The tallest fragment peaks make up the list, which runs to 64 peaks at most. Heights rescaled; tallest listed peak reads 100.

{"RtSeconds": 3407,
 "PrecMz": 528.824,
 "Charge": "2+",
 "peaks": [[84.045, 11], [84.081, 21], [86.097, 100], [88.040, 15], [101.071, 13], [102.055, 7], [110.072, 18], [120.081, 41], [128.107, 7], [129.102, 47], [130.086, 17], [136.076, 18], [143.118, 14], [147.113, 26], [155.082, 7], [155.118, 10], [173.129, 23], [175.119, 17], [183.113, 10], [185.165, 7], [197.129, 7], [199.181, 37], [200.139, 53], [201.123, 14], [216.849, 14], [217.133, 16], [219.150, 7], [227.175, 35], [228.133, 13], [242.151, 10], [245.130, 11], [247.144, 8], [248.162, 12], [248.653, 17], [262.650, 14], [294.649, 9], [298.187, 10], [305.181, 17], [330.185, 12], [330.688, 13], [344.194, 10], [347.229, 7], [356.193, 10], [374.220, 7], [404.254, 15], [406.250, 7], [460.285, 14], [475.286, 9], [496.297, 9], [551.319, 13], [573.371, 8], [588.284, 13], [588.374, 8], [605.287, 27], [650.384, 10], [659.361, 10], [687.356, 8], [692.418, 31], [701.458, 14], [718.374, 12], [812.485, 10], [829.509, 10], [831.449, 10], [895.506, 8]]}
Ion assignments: 147.113 y1 +K; 347.229 y3 +SI; 475.286 y4 +Q; 588.374 y5 +I; 701.458 y6 +L; 829.509 y7 +Q; 228.133 b2 +NL; 356.193 b3 +Q; 129.102 y1-H2O; 130.086 y1-NH3; 812.485 y7-NH3; 406.250 y7-H2O++; 692.418 b6-H2O; 200.139 a2; 84.045 immonium Q-NH3; 84.081 immonium K-NH3; 86.097 immonium L/I; 101.071 immonium Q
Ranked matches:
- NLQLIQSIK, probability 0.99
PTMs: none; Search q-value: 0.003; Protein's organism: Mus musculus; Residues whose order the peaks leave open: N1-L2, S7-I8

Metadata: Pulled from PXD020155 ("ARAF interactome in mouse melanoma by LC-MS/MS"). The sample was obtained from Mus musculus. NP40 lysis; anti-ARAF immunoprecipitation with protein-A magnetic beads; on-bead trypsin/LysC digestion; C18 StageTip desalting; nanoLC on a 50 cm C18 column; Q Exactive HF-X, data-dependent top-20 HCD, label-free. Experimental condition: strain: NRAS-mutated mouse melanoma cells; material: cultured melanoma cells; medium: HAM F-12 with 10% fetal bovine serum; extract: anti-ARAF immunoprecipitation, on-bead tryptic digest. For digestion, trypsin was used. The measurements used Q Exactive HF-X as the mass spectrometer and HCD for fragmentation.